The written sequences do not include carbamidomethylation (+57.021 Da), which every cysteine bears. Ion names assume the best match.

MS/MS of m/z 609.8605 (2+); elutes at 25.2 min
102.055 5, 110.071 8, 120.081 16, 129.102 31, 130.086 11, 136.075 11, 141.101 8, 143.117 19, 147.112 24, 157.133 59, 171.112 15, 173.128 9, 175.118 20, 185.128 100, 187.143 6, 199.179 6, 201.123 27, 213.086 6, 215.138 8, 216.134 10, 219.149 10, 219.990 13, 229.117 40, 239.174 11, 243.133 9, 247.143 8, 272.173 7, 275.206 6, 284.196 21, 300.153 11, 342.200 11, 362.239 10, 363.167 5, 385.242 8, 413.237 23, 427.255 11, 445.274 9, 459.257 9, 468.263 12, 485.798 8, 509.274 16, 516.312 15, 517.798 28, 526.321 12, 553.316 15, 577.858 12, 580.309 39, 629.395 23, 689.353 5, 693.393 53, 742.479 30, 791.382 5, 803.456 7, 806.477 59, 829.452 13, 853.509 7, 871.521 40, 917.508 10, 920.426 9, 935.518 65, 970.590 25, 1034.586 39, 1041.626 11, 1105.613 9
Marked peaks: E immonium at 102.06, y1-H2O at 129.10, y1-NH3 at 130.09, internal-AV-CO at 143.12, y1 at 147.11, a2 at 157.13, internal-AV at 171.11, b2 at 185.13, internal-VE-CO at 201.12, internal-EL-CO at 215.14, internal-SK at 216.13, internal-VE at 229.12, internal-EL at 243.13, y2 at 275.21, b3 at 284.20, internal-AVE at 300.15, internal-VEL at 342.20, y3 at 362.24, internal-M[+15.9949]SK at 363.17, a4 at 385.24, b4 at 413.24, internal-ELLA at 427.26, y4-CH4SO at 445.27, y8-H2O++ at 459.26, y8++ at 468.26, y9-CH4SO++ at 485.80, y4 at 509.27, y5-CH4SO at 516.31, y9++ at 517.80, b5 at 526.32, y10++ at 553.32, prec-CH4SO++ at 577.86, y5 at 580.31, y6-CH4SO at 629.40, y6 at 693.39, y7-CH4SO at 742.48, y7 at 806.48, y8-CH4SO at 871.52, y8-H2O at 917.51, y8 at 935.52, y9-CH4SO at 970.59, y9 at 1034.59, y10-CH4SO at 1041.63
Leading candidate: LAVELLAM[+15.9949]SKK [0.65] or IAVELLAM[+15.9949]SKK [0.35]
The I/L forms fit the peaks equally well.

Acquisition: Sample conditions: organism: Homo sapiens; material: ancient dental calculus; protein fraction: insoluble (GuHCl). Proteins were subjected to digestion with trypsin.